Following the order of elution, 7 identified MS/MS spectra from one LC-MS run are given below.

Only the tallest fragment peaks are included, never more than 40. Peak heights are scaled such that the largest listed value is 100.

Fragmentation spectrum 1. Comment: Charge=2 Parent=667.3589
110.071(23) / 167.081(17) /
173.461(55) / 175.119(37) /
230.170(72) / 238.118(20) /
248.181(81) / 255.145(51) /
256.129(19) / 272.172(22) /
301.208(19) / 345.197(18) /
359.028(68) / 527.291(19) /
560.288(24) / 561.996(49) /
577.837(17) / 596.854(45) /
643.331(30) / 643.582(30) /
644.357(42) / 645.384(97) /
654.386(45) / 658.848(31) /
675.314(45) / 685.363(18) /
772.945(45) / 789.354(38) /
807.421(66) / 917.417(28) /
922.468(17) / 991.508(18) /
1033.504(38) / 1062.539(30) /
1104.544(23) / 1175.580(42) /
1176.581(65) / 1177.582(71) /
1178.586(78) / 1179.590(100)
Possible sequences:
1. [+229.1629]-AGNATYPSAPR - 99%
Modified residues: a TMT 6/10/11-plex tag on the N-terminus
Error: +3.3 ppm
Share of listed intensity explained: 29%
Bonds covered: 6 of 10
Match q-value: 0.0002
Protein: Ciliary microtubule associated protein 1B (CIMAP1B, A8MYP8)
Precursor neutral mass: 1332.703 Da
Residues whose order the peaks leave open: G2-T5, P7-S8
Identified fragments: 175.119 (y1), 230.170 (whole tag), 238.118 (internal PSA-H2O), 255.145 (y2-NH3), 256.129 (internal PSA), 272.172 (y2), 301.208 (b1), 527.291 (y5), 644.357 (b5), 658.848 (prec-NH3++), 807.421 (b6), 991.508 (b8), 1033.504 (y10), 1062.539 (b9)

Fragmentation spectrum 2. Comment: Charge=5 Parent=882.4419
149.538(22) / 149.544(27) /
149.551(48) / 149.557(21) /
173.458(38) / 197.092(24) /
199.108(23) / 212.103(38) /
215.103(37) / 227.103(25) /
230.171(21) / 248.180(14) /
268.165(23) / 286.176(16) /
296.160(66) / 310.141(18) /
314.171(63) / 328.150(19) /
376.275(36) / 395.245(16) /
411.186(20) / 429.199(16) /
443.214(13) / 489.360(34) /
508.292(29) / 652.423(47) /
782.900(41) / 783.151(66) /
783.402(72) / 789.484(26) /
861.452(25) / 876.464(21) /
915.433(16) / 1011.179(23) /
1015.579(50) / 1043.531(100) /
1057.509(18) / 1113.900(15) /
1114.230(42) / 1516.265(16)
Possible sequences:
1. [+42.0106]-ATVEPETTPTPNPPTTEEEK[+229.1629]TESNQEVANPEHYIK[+229.1629] - 90%
Modified residues: acetylation on the N-terminus, a TMT 6/10/11-plex tag on K20 and a TMT 6/10/11-plex tag on K35
Error: +1.9 ppm
Share of listed intensity explained: 63%
Bonds covered: 11 of 34
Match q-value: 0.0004
Protein: Eukaryotic translation initiation factor 4E (EIF4E, P06730)
Precursor neutral mass: 4407.173 Da
Residues whose order the peaks leave open: A1-T2, P5-T10, P11-N12, P14-N29, P30-E31
Identified fragments: 197.092 (b2-H2O), 199.108 (internal TP), 212.103 (internal PN), 215.103 (b2), 227.103 (internal EP), 230.171 (whole tag), 286.176 (a3), 296.160 (b3-H2O), 310.141 (internal PET-H2O), 314.171 (b3), 328.150 (internal PET), 376.275 (y1), 395.245 (y4++), 429.199 (internal PETT), 443.214 (b4), 489.360 (y2), 508.292 (y6++), 652.423 (y3), 789.484 (y4), 1011.179 (y22+++), 1015.579 (y6), 1043.531 (y23+++), 1113.900 (y25+++), 1114.230 (y25+++ iso1), 1516.265 (y22++)

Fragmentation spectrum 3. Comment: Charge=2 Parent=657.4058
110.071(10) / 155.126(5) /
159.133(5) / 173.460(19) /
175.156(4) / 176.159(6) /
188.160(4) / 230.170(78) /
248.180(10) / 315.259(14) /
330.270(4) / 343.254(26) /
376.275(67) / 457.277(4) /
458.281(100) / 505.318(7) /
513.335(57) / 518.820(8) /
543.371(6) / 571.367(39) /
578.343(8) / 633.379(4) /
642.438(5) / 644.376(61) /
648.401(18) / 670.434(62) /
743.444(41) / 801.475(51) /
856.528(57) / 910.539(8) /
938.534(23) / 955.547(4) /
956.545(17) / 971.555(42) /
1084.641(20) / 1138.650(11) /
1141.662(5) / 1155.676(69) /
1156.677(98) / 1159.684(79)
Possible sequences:
1. [+229.1629]-LDIVMHK[+229.1629] - 99%
Modified residues: a TMT 6/10/11-plex tag on the N-terminus and a TMT 6/10/11-plex tag on K7
Error: +2.1 ppm
Share of listed intensity explained: 66%
Bonds covered: 6 of 6
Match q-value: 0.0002
Protein: Olfactomedin-4 (OLFM4, Q6UX06)
Precursor neutral mass: 1312.797 Da
Residues whose order the peaks leave open: none
Identified fragments: 110.071 (imm(H)), 230.170 (whole tag), 315.259 (a1), 343.254 (b1), 376.275 (y1), 458.281 (b2), 513.335 (y2), 543.371 (a3), 571.367 (b3), 642.438 (a4), 644.376 (y3), 648.401 (prec-H2O++), 670.434 (b4), 743.444 (y4), 801.475 (b5), 856.528 (y5), 910.539 (a6), 938.534 (b6), 971.555 (y6)

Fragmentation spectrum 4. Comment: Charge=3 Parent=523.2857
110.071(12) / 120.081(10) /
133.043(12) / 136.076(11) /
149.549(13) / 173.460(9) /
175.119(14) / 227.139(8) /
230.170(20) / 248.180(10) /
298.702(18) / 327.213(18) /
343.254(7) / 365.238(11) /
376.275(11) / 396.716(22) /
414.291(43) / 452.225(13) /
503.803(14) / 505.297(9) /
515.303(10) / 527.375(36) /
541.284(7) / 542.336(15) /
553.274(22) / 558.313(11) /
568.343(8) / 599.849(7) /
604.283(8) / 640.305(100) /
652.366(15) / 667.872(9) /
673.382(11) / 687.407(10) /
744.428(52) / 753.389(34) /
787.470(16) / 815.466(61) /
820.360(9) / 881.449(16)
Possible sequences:
1. [+229.1629]-IAIC[+57.0215]GAISTYNR - 99%
Modified residues: a TMT 6/10/11-plex tag on the N-terminus and carbamidomethylation on C4
Error: -2.4 ppm
Share of listed intensity explained: 63%
Bonds covered: 10 of 11
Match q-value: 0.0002
Protein: Prostaglandin reductase 1 (PTGR1, Q14914)
Precursor neutral mass: 1566.835 Da
Residues whose order the peaks leave open: Y10-N11
Identified fragments: 133.043 (imm(C(cam))), 136.076 (imm(Y)), 175.119 (y1), 230.170 (whole tag), 343.254 (b1), 414.291 (b2), 452.225 (y3), 527.375 (b3), 553.274 (y4), 640.305 (y5), 687.407 (b4), 744.428 (b5), 753.389 (y6), 787.470 (a6), 815.466 (b6), 881.449 (y8)

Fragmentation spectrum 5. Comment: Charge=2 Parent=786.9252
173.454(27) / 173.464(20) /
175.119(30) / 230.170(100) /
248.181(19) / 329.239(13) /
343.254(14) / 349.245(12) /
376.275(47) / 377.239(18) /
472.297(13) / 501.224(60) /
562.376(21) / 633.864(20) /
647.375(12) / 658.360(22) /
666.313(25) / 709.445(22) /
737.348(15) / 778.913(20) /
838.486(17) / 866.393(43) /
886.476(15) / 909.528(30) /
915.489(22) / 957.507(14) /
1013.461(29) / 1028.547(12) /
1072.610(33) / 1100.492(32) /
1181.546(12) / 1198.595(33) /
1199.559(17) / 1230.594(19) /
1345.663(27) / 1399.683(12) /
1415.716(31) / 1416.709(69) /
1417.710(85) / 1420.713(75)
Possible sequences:
1. [+229.1629]-LEADEVAAQLER - 90%
Modified residues: a TMT 6/10/11-plex tag on the N-terminus
Error: +0.0 ppm
Share of listed intensity explained: 22%
Bonds covered: 7 of 11
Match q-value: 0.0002
Protein: Outer dense fiber protein 2 (ODF2, Q5BJF6)
Precursor neutral mass: 1571.836 Da
Residues whose order the peaks leave open: A3-D4, E5-V6, Q9-E11
Identified fragments: 175.119 (y1), 230.170 (whole tag), 343.254 (b1), 472.297 (b2), 658.360 (b4), 886.476 (b6), 915.489 (y8), 957.507 (b7), 1028.547 (b8), 1230.594 (y11)

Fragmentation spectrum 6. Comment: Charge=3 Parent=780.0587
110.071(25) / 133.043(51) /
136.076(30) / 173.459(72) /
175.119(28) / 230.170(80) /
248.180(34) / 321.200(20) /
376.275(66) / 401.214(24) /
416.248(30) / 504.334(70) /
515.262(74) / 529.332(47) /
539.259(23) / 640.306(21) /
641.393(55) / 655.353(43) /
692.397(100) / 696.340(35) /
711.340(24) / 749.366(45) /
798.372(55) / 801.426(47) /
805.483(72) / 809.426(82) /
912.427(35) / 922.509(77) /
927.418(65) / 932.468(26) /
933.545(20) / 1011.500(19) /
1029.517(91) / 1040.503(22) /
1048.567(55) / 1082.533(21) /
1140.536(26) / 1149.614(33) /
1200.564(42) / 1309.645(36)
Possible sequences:
1. [+229.1629]-WLYIQDTC[+57.0215]PMC[+57.0215]HQK[+229.1629] - 99%
Modified residues: a TMT 6/10/11-plex tag on the N-terminus, carbamidomethylation on C8, carbamidomethylation on C11 and a TMT 6/10/11-plex tag on K14
Error: +2.9 ppm
Share of listed intensity explained: 58%
Bonds covered: 13 of 13
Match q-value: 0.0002
Protein: E3 ubiquitin-protein ligase RNF139 (RNF139, Q8WU17)
Precursor neutral mass: 2337.154 Da
Residues whose order the peaks leave open: none
Identified fragments: 110.071 (imm(H)), 133.043 (imm(C(cam))), 136.076 (imm(Y)), 230.170 (whole tag), 321.200 (y3++), 376.275 (y1), 401.214 (y4++), 416.248 (b1), 504.334 (y2), 515.262 (y6++), 529.332 (b2), 641.393 (y3), 692.397 (b3), 801.426 (y4), 805.483 (b4), 932.468 (y5), 933.545 (b5), 1029.517 (y6), 1048.567 (b6), 1149.614 (b7), 1309.645 (b8)

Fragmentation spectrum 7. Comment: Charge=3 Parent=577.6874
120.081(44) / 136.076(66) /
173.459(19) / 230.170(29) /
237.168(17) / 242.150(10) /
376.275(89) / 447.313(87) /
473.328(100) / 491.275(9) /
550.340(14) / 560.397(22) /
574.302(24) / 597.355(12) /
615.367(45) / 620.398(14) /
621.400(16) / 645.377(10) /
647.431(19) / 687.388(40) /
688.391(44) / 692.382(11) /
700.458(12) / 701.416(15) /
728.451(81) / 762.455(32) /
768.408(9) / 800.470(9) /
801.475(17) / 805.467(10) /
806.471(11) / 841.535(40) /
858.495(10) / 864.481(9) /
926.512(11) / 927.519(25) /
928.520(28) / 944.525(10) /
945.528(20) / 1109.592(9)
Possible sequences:
1. [+229.1629]-QLGSILQDSLAK[+229.1629] - 99%
Modified residues: a TMT 6/10/11-plex tag on the N-terminus and a TMT 6/10/11-plex tag on K12
Error: +3.5 ppm
Share of listed intensity explained: 43%
Bonds covered: 8 of 11
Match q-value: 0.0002
Protein: Pericentriolar material 1 protein (PCM1, Q15154)
Precursor neutral mass: 1730.040 Da
Residues whose order the peaks leave open: Q1-S4
Identified fragments: 230.170 (whole tag), 242.150 (internal LQ), 376.275 (y1), 447.313 (y2), 560.397 (y3), 597.355 (b4-H2O), 615.367 (b4), 647.431 (y4), 700.458 (a5), 728.451 (b5), 762.455 (y5), 841.535 (b6)
Probably mixed in: [+229.1629]-TENLLGSYFPK[+229.1629] (3+), giving 473.328 (y2), 574.302 (b3), 620.398 (y3), 687.388 (b4), 800.470 (b5), 927.519 (y6), 944.525 (b7)

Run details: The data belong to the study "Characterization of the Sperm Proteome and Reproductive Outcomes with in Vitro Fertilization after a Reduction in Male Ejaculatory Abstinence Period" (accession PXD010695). Sample organism: Homo sapiens. Sperm proteins digested with trypsin; label-free LC-MS/MS proteomics and analysis of lysine modifications (trimethyl, butyryl, propionyl, malonyl). Conditions of this sample: material: sperm from semen; clinical group: normal. Protein cleavage by trypsin. Fragmentation was carried out by HCD, with Orbitrap Fusion as the instrument.